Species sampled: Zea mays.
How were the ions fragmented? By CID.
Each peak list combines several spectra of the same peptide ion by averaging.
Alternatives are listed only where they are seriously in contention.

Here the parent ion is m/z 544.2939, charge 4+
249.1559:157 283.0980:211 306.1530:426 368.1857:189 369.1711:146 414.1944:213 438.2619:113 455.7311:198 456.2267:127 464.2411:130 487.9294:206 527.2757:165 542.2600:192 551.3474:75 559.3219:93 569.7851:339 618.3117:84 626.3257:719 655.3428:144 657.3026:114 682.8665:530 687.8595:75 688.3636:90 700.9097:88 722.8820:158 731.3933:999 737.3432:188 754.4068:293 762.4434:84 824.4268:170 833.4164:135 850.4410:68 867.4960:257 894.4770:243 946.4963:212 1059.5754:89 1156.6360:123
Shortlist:
  EGNLIWPLLLDHVRPDMR: probable
Mods: none
Formula: C98H156N28O26S
Calculated monoisotopic mass: 2173.1466 Da
From protein: NADP-dependent glyceraldehyde-3-phosphate dehydrogenase (GPN1, Q43272)
Organism: Zea mays
Residues the ladder does not order: E1-L4, L10-D11, H12-D16, M17-R18
Ions assigned: b3-H2O 283.0980, y2 306.1530, b4 414.1944, y7++ 455.7311, y7++ iso1 456.2267, y12+++ 487.9294, b5 527.2757, y9++ 569.7851, y10++ 626.3257, y5-NH3 657.3026, y11++ 682.8665, y12-NH3++ 722.8820, y12++ 731.3933, y13++ 824.4268